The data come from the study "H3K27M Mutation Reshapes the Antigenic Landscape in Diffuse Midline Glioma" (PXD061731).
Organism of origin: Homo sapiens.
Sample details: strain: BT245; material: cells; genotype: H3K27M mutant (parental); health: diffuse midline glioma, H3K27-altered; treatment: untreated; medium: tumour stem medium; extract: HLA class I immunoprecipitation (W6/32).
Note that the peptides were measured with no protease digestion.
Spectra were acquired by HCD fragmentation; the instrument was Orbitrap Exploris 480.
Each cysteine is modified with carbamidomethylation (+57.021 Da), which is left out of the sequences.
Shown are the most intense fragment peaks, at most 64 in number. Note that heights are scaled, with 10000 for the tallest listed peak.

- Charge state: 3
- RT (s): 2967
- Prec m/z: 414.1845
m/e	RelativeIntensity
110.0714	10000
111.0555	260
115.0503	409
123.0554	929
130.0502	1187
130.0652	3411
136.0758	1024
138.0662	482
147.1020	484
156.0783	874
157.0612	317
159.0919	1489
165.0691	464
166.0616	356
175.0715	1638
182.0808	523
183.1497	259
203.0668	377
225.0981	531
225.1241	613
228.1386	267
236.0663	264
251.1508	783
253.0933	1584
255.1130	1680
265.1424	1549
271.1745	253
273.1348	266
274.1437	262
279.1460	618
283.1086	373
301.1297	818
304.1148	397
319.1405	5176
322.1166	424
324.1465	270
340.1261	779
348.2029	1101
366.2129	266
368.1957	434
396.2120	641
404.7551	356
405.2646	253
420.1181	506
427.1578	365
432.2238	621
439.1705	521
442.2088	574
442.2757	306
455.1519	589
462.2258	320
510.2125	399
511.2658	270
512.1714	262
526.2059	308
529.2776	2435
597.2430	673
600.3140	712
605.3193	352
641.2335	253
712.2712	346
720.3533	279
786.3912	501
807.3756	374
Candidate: DSDHWAPIHY - almost certain
Elemental formula: C57H73N15O17; Theoretical neutral mass: 1239.5309 Da; Matched intensity: 64%; Bond coverage: 8 of 9; Protein: Krev interaction trapped protein 1 (KRIT1, O00522); Protein positions: 318-327; Order not fixed by the main ion series: D1-S2
Fragment ions:
immonium H	110.0714
immonium Y	136.0758
immonium W	159.0919
a2	175.0715
y1	182.0808
b2	203.0668
DH-CO internal	225.0981
IH internal	251.1508
DH internal	253.0933
y4++	265.1424
y2-H2O	301.1297
y2	319.1405
SDH-H2O internal	322.1166
HW internal	324.1465
SDH internal	340.1261
PIH internal	348.2029
a4	427.1578
y3	432.2238
DHW internal	439.1705
b4	455.1519
y7++	462.2258
DHWA internal	510.2125
y4-H2O	511.2658
SDHW internal	526.2059
y4	529.2776
y5	600.3140
b5	641.2335
b6	712.2712
y6	786.3912